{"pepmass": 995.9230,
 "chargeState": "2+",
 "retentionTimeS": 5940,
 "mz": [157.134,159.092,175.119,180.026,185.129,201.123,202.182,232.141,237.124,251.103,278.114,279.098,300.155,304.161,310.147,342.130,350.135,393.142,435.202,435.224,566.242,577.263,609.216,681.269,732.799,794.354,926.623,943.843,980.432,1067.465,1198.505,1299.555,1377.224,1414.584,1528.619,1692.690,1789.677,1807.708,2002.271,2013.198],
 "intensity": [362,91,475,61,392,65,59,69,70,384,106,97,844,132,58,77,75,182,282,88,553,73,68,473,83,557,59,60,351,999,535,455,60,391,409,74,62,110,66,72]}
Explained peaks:
mz,ion
175.119,y1
304.161,y2
435.202,y3
566.242,y4
681.269,y5
794.354,y6
980.432,y7
1067.465,y8
1198.505,y9
1299.555,y10
1414.584,y11
1528.619,y12
185.129,b2
300.155,b3
577.263,b5
1789.677,y14-NH3
157.134,a2
251.103,internal DY-CO
278.114,internal YN
279.098,internal DY
350.135,internal ADY
393.142,internal DYN
159.092,imm W
Putative peptide: IADYNDTMSWLDMMER
Confidence: firm, 99%
Also possible: none in contention
Molecular formula: C84H127N21O29S3
Calculated mass: 1989.8271 Da
Matched intensity: 87%
Bonds covered: 14 of 15
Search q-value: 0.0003
Neutral mass: 1989.831 Da

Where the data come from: Enzymatic digestion was performed using trypsin. The data come from Q Exactive.